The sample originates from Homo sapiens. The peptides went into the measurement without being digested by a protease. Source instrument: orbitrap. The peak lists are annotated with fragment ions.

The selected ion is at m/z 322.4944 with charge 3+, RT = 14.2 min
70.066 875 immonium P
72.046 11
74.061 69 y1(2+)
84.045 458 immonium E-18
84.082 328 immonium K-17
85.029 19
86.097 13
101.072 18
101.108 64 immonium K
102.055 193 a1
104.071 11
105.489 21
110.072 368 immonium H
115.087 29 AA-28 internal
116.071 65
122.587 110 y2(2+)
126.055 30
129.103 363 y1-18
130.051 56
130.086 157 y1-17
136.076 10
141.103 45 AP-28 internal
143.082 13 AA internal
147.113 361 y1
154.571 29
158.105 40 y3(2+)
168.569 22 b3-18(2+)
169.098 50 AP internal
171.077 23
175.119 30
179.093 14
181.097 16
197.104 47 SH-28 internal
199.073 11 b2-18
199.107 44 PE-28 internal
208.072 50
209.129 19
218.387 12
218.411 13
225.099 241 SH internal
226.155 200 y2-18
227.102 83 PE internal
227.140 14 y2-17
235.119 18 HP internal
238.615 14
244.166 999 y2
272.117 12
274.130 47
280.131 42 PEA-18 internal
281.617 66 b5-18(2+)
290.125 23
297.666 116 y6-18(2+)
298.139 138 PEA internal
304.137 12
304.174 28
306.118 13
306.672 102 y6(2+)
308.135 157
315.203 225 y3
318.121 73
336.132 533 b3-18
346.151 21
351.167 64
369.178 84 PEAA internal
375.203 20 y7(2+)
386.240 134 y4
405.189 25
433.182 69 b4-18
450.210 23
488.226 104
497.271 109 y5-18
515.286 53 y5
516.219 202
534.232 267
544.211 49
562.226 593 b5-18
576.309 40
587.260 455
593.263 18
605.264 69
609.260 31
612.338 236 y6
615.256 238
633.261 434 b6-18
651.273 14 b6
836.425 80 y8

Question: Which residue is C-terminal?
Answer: K (lysine).

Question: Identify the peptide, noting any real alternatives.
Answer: ESHPEAAPK [0.99]